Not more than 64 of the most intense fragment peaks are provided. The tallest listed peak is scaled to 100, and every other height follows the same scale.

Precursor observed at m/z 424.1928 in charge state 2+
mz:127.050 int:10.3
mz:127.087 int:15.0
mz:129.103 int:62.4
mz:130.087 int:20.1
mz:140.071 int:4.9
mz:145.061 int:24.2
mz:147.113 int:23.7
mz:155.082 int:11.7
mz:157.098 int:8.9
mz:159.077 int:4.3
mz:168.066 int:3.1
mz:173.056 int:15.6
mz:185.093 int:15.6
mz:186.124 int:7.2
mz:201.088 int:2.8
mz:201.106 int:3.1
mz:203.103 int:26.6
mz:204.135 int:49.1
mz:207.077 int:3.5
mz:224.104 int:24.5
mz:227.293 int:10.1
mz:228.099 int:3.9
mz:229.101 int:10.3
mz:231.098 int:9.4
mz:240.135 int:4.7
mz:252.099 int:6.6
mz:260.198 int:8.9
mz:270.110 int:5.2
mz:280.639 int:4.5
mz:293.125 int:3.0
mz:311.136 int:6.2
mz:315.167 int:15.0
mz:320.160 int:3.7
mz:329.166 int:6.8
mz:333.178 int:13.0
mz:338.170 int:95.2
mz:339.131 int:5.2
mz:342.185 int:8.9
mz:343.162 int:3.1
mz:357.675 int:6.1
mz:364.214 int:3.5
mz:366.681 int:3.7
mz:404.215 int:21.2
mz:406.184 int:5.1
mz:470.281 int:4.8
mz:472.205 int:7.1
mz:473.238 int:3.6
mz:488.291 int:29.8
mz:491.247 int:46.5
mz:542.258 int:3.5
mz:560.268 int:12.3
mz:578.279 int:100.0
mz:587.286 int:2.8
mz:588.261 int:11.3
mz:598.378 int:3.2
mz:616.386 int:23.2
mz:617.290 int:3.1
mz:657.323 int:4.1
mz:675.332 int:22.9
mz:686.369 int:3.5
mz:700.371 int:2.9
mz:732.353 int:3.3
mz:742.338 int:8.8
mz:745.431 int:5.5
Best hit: DGPSSAEGK
Conf.: firm, 99%
Elemental formula: C33H54N10O16 | Theoretical neutral mass: 846.3719 Da | Share of listed intensity explained: 72% | Bond coverage: 8 of 8 | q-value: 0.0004 | Cleavage: one end was not made by the enzyme | Order taken from the database: none
What each peak is: 578.279 y6, 338.170 y7++, 129.103 y1-H2O, 204.135 y2, 491.247 y5, 145.061 a2, 147.113 y1, 675.332 y7, 404.215 y4, 130.087 y1-NH3, 173.056 b2, 185.093 PS internal, 127.087 GP-CO internal, 315.167 y3-H2O, 333.178 y3, 560.268 y6-H2O, 155.082 GP internal, 157.098 PS-CO internal, 186.124 y2-H2O, 472.205 PSSAE internal, 329.166 y7-H2O++, 252.099 b3-H2O, 357.675 y8-H2O++, 270.110 b3, 339.131 b4-H2O, 280.639 y6-H2O++, 159.077 SA internal, 657.323 y7-H2O, 366.681 y8++, 473.238 y5-H2O, 732.353 y8, 343.162 PSSA internal, 201.088 AE internal

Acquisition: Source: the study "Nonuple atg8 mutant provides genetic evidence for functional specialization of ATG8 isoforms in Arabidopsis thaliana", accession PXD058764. Sample organism: Arabidopsis thaliana. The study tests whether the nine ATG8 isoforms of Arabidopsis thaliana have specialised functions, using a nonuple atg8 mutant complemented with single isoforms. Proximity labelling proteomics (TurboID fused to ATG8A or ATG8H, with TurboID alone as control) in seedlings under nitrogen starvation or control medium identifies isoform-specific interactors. Experimental condition: strain: Col-0; material: seedlings, 7-day-old; extract: streptavidin pull-down of biotinylated proteins, on-bead trypsin digest. The peptides come from proteins digested with trypsin. MS/MS on Orbitrap Exploris 480, fragmentation by HCD.